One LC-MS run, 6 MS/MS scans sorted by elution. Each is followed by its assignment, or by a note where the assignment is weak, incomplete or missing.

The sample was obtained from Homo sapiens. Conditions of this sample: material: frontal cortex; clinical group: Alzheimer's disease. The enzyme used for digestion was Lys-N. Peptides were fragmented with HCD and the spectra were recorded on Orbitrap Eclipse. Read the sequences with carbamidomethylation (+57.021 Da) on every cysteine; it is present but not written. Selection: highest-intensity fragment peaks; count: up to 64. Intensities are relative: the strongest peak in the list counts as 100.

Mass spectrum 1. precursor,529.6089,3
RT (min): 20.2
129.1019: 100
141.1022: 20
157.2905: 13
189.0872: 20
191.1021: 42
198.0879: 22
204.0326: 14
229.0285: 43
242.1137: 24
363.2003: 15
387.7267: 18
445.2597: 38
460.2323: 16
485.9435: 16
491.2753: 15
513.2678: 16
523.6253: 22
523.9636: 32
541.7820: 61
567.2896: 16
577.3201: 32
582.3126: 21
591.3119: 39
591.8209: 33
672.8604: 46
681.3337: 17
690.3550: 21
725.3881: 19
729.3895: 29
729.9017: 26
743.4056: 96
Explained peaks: 191.10 y2 +TA; 690.36 y8; 129.10 b2²⁺ +KK; 743.41 b8; 513.27 b12²⁺; 541.78 b13²⁺ +G; 591.31 b14²⁺ +V; 725.39 b8-H2O; 363.20 b8-H2O²⁺; 582.31 b14-H2O²⁺; 189.09 int ST; 242.11 int GSP
Top candidate: KKTGSPGSPGAGGVQSTA - probable, 90%
Formula: C65H111N21O25; Explained intensity: 50%; Bond coverage: 7 of 17; Species: Homo sapiens; Order not shown by the fragments: T3-S8, P9-G10, A11-G12, Q15-S16, T17-A18

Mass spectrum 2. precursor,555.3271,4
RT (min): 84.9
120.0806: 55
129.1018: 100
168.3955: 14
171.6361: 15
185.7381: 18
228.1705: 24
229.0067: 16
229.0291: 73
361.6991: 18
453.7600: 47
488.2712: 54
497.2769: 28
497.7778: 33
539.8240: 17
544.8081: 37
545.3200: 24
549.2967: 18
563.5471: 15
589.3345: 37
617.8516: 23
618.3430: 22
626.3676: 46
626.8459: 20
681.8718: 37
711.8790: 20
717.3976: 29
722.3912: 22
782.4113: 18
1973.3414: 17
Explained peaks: 545.32 y16³⁺; 722.39 b7; 361.70 b7²⁺; 453.76 b9²⁺ +IA; 497.28 b10²⁺ +S; 589.33 b12²⁺ +LA; 617.85 b13²⁺ +G; 681.87 b14²⁺ +Q; 717.40 b15²⁺ +A; 488.27 b10-H2O²⁺; 544.81 b11-H2O²⁺; 497.78 b10²⁺ 13C
Top candidate: KGNTALHIASLAGQAEVVKVLV - probable, 90%
Formula: C99H172N28O29; Explained intensity: 43%; Bond coverage: 8 of 21; Order not shown by the fragments: K1-L6, I8-A9, L11-A12, E16-V22

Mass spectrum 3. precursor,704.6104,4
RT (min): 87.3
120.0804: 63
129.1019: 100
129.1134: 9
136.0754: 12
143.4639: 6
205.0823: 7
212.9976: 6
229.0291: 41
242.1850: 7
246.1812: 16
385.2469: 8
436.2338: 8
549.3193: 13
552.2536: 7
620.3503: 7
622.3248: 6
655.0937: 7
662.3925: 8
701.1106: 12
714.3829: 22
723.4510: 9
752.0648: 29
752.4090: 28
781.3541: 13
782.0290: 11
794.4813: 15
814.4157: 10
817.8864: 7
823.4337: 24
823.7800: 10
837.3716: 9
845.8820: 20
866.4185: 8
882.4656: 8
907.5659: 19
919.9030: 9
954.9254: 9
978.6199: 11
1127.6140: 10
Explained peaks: 246.18 y2 +KV; 723.45 y6; 794.48 y7 +A; 907.57 y8 +L; 978.62 y9 +A; 242.19 b2 +KL; 781.35 b14²⁺; 845.88 b15²⁺ +E; 954.93 b17²⁺ +FA; 782.03 b21³⁺; 882.47 b8-NH3; 837.37 b15-NH3²⁺; 120.08 imm. F
Top candidate: KLADIDKDGM[Oxidation]LDDDEFALANHLIKV - probable, 90%
Formula: C123H199N31O42S; Explained intensity: 34%; Bond coverage: 9 of 24; Species: Homo sapiens; Order not shown by the fragments: K1-L2, A3-D14, N20-H21, K24-V25

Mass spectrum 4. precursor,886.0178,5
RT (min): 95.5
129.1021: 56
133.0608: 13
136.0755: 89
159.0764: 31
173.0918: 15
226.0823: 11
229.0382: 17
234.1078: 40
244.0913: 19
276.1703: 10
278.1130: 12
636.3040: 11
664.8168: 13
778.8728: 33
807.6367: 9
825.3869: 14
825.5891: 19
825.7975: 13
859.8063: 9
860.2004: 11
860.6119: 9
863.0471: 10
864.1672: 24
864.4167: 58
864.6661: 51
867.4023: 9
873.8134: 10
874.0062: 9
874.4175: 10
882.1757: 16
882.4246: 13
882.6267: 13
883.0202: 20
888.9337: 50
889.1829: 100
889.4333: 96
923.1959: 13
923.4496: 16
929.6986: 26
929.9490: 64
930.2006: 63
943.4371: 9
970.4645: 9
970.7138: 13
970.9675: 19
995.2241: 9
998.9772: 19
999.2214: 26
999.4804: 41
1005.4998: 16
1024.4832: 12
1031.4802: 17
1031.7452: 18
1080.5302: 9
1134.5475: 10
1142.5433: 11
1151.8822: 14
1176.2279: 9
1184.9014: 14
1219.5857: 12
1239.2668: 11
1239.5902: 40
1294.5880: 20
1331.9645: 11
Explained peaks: 133.06 y2 +GG; 234.11 y3 +T; 276.17 b2 +KF; 1005.50 b8; 1134.55 b9 +E; 636.30 b10²⁺ +H; 664.82 b11²⁺ +G; 778.87 b13²⁺ +ID; 863.05 b23³⁺; 943.44 b25³⁺ +LQ; 1151.88 b30³⁺; 1184.90 b31³⁺ +V; 1239.27 b32³⁺ +Y; 882.42 parent-H2O⁵⁺; 136.08 imm. Y; 882.63 parent-H2O⁵⁺ 13C
Top candidate: KFWEVISDEHGIDPTGTYHGDSDLQLERINVYYNEATGG - probable, 90%
Formula: C196H285N51O67; Explained intensity: 21%; Bond coverage: 13 of 38; Order not shown by the fragments: K1-F2, W3-D8, I12-D13, P14-D23, L24-Q25, L26-N30, Y33-A36

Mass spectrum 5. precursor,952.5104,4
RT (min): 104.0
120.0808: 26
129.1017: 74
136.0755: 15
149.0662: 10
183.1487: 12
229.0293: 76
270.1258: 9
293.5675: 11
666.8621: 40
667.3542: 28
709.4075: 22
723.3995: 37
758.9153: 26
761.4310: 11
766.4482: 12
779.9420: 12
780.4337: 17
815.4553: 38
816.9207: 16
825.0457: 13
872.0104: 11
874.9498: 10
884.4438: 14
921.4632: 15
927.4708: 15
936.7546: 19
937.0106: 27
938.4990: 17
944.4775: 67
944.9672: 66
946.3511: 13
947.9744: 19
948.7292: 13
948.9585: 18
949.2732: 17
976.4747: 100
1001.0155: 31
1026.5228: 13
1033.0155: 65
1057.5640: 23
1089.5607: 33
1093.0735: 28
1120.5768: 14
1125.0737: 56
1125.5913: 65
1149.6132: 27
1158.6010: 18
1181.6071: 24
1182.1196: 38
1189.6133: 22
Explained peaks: 816.92 y14²⁺; 947.97 y16²⁺ +M[Oxidation]D; 976.47 y17²⁺ +G; 1033.02 y18²⁺ +L; 1089.56 y19²⁺ +I; 1125.07 y20²⁺ +A; 1181.61 y21²⁺ +I; 761.43 b6; 666.86 b11²⁺; 723.40 b12²⁺ +I; 779.94 b13²⁺ +I; 815.46 b14²⁺ +A; 872.01 b15²⁺ +I; 921.46 b24³⁺; 944.48 y17-CH4SO²⁺; 1001.02 y18-CH4SO²⁺; 1057.56 y19-CH4SO²⁺; 1093.07 y20-CH4SO²⁺; 1149.61 y21-CH4SO²⁺; 136.08 imm. Y
Top candidate: KILQDYKSLQDIIAILGM[Oxidation]DELSEEDKLTVSRAR - probable, 90%
Formula: C165H280N44O56S; Explained intensity: 48%; Bond coverage: 10 of 32; Species: Homo sapiens; Order not shown by the fragments: K1-Y6, K7-D11, M18-D19, E20-E24, D25-R33

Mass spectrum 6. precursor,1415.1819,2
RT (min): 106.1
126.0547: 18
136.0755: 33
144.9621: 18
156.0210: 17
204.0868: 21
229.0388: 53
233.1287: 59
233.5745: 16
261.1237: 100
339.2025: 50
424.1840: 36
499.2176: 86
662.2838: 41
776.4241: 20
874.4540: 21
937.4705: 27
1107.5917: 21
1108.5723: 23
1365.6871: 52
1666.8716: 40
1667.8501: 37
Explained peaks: 499.22 y4; 662.28 y5 +Y; 937.47 b8; 1107.59 b10 +GL; 1365.69 b13 +GNS; 339.20 int PLQ; 136.08 imm. Y
Top candidate: KVGNVEYFGLGNSPGFPLQYYPYYG - possible, 60%